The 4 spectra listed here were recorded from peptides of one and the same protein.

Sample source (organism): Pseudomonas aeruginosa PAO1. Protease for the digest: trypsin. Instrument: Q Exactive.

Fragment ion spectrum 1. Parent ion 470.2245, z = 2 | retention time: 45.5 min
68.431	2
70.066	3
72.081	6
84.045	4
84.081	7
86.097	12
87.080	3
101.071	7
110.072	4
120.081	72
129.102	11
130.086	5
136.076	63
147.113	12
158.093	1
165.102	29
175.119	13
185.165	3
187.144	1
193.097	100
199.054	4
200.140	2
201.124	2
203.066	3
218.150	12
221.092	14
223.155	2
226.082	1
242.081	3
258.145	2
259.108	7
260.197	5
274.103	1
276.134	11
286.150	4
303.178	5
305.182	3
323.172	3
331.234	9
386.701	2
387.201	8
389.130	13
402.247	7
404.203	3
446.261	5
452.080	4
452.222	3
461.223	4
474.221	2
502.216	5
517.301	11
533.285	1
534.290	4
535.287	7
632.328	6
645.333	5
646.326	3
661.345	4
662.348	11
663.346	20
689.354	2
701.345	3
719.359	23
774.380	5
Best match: GYSDADIAK
Match probability: 99%
Runners-up: none found
Annotated peaks: a2 at 193.097 | imm Y at 136.076 | y7 at 719.359 | b2 at 221.092 | int. SDAD at 389.130 | imm L/I at 86.097 | y1 at 147.113 | y2 at 218.150 | y1-H2O at 129.102 | y5 at 517.301 | y3 at 331.234 | imm K-NH3 at 84.081 | y6 at 632.328 | y4 at 446.261 | y1-NH3 at 130.086 | precursor-H2O++ at 461.223 | int. SD at 203.066 | y7-H2O at 701.345 | y2-NH3 at 201.124 | y2-H2O at 200.140 | int. SDA at 274.103

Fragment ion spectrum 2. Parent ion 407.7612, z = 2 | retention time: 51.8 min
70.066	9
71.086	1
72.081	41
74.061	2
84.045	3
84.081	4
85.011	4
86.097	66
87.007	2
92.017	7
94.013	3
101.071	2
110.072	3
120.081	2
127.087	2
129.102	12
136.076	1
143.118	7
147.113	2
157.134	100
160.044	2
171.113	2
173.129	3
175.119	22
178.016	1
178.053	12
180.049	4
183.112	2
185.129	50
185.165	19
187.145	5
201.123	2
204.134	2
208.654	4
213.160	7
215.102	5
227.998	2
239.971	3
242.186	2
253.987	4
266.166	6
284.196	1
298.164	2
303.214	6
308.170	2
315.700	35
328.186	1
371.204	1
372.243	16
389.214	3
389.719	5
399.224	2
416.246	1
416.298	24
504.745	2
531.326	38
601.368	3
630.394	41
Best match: ALVDIKR
Match probability: 99%
Runners-up: none found
Annotated peaks: a2 at 157.134 | imm L/I at 86.097 | b2 at 185.129 | imm V at 72.081 | y5 at 630.394 | y4 at 531.326 | y5++ at 315.700 | y3 at 416.298 | y1 at 175.119 | int. LV-CO at 185.165 | y6++ at 372.243 | int. LV at 213.160 | y4++ at 266.166 | y2 at 303.214 | int. VD at 215.102 | imm K-NH3 at 84.081 | b4 at 399.224 | int. IK at 242.186 | int. LVD at 328.186 | b3 at 284.196

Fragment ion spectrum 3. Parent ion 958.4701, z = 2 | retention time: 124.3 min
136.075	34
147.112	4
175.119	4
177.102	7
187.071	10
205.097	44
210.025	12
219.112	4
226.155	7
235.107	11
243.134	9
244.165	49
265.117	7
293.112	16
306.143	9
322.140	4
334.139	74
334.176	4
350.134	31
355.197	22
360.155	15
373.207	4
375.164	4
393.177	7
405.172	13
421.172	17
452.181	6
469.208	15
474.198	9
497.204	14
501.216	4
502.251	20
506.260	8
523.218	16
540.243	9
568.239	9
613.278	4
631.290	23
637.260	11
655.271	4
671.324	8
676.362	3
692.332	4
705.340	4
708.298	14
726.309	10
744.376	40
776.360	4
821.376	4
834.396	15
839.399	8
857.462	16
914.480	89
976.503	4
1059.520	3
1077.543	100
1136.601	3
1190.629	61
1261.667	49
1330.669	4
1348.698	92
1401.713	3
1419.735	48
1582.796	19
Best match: FGEYASALYGILEEEPK
Match probability: 99%
Runners-up: none found
Annotated peaks: y9 at 1077.543 | y12 at 1348.698 | y8 at 914.480 | b3 at 334.139 | y10 at 1190.629 | y2 at 244.165 | y11 at 1261.667 | y13 at 1419.735 | b2 at 205.097 | y6 at 744.376 | imm Y at 136.075 | int. GEY at 350.134 | y5 at 631.290 | y3-H2O at 355.197 | y4 at 502.251 | y14 at 1582.796 | int. GEYA at 421.172 | y7 at 857.462 | int. EY at 293.112 | a4 at 469.208 | b7-H2O at 708.298 | b4 at 497.204 | b6-H2O at 637.260 | int. YA at 235.107 | int. GE at 187.071 | b7 at 726.309 | a5 at 540.243 | b5 at 568.239 | a3 at 306.143 | int. LE at 243.134 | b8 at 839.399 | int. YASA at 393.177 | a2 at 177.102 | y2-H2O at 226.155 | int. EY-CO at 265.117 | int. LYG at 334.176 | y1 at 147.112 | int. YAS at 322.140 | y3 at 373.207 | y5-H2O at 613.278 | b8-H2O at 821.376 | b6 at 655.271 | int. LEEE at 501.216 | y13-H2O at 1401.713

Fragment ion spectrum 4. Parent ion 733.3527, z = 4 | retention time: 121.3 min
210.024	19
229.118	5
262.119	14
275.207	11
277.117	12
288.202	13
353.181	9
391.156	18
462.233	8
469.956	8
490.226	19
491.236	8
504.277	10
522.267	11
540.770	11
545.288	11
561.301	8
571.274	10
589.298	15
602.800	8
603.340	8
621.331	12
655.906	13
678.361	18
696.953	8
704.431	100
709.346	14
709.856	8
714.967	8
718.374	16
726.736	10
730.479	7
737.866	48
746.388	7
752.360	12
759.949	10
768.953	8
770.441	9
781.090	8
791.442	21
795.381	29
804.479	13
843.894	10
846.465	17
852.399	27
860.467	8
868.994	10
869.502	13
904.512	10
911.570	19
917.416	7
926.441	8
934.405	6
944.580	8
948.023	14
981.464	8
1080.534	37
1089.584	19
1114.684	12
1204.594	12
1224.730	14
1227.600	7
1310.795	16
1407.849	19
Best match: VGIDHVGISSDFNDGGGVDGWKDVSEIR
Match probability: 99%
Runners-up: none found
Annotated peaks: y14++ at 737.866 | b11 at 1080.534 | y15++ at 795.381 | y16++ at 852.399 | b8 at 791.442 | b7 at 678.361 | y7 at 846.465 | y6 at 718.374 | y2 at 288.202 | y10 at 1204.594 | b6 at 621.331 | b5 at 522.267 | b11++ at 540.770 | y9++ at 545.288 | y4 at 504.277 | y16-NH3++ at 843.894 | y5 at 603.340 | b9-H2O at 860.467 | y10++ at 602.800 | b12 at 1227.600 | y17-NH3++ at 917.416 | int. ID at 229.118
Likely interfering peptide: GGFEVVYPSVSAEAEPPVAVVDKVVEKK, 4+, precursor 733.15. Ions: b3 at 262.119 | y2 at 275.207 | b5 at 490.226 | b6 at 589.298 | y6 at 730.479 | b7 at 752.360 | y8 at 944.580 | y10 at 1114.684 | y12 at 1310.795 | y13 at 1407.849

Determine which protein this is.
Probable dipeptidase (PA2393, Q9I187).

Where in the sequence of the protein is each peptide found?
ALVDIKR (270-276), FGEYASALYGILEEEPK (347-363), VGIDHVGISSDFNDGGGVDGWKDVSEIR (380-407), GYSDADIAK (417-425).

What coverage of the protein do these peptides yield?
61 of its 448 residues (14%).